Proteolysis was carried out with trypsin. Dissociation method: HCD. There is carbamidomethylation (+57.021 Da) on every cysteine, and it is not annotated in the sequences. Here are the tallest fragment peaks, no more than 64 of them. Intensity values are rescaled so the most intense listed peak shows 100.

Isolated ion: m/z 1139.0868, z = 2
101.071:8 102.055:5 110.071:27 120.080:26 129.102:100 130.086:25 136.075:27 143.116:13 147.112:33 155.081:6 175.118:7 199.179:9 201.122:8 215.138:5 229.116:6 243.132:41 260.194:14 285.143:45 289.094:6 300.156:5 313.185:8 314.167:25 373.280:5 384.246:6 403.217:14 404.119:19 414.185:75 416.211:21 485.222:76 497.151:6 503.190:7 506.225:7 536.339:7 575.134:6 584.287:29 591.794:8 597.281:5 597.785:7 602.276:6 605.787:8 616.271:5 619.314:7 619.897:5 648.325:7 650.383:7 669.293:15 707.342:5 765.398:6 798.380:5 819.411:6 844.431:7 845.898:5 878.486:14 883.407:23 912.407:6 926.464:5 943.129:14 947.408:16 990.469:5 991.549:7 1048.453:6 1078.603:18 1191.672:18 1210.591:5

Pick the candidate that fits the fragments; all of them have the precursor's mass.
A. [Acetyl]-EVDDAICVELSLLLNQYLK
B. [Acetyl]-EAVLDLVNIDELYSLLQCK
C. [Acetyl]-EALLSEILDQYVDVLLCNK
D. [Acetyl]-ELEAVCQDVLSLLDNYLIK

Best fit: D

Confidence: 0.99
Annotated peaks: Imm-Q (101.071), Imm-E (102.055), y1-H2O (129.102), y1-NH3 (130.086), Imm-Y (136.075), y1 (147.112), y2 (260.194), b2 (285.143), int(EAV) (300.156), int(LEA) (314.167), y3 (373.280), int(CQD) (404.119), b3 (414.185), b4 (485.222), int(VCQD) (503.190), int(LDNY) (506.225), y4 (536.339), b5 (584.287), y5 (650.383), y6 (765.398), y7 (878.486), y9 (1078.603), y10 (1191.672)